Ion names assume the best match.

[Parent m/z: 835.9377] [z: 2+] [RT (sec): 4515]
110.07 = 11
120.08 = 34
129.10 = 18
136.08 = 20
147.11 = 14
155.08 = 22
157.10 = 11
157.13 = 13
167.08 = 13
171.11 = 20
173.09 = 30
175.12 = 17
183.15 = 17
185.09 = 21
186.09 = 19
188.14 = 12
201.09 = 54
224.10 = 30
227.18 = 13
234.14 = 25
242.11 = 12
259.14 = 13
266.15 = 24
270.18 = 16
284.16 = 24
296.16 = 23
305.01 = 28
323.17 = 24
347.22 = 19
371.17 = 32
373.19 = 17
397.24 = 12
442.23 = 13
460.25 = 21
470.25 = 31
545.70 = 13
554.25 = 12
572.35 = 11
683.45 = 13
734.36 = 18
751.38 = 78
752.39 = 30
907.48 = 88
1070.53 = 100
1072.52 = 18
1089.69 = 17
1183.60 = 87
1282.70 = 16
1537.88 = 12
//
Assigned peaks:
ion	m/z
y9+	1070.53
y8+	907.48
y10+	1183.60
y6+	751.38
immonium F	120.08
b4-H2O+	371.17
b5-H2O+	470.25
internal GPS-H2O	224.10
internal GP	155.08
internal PS	185.09
immonium Y	136.08
internal GV-CO	129.10
y6-NH3+	734.36
y1+	175.12
y11+	1282.70
internal PS-H2O	167.08
internal PSVL	397.24
internal GPS	242.11
internal GV	157.10
Plausible peptides:
#1 FGPSVLYGVPNFFAR (90%)
Molecular formula: C82H115N19O19; Precursor error: -0.5 ppm; Share of listed intensity explained: 53%; Cleavages seen: 6 of 14; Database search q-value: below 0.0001; Source protein: p-hydroxybenzoic acid--AMP ligase FadD22 (fadD22, P9WQ61); Organism: Mycobacterium tuberculosis; Stretches of unproven order: F1-S4, G8-V9, P10-A14

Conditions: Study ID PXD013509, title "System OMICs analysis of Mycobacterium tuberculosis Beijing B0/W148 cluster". Sample source (organism): Mycobacterium tuberculosis. Sample details: material: cells; medium: Middlebrook 7H9 with OADC; extract: whole-cell lysate, in-gel trypsin digest. Cleavage enzyme: trypsin. The spectra were recorded on Q Exactive.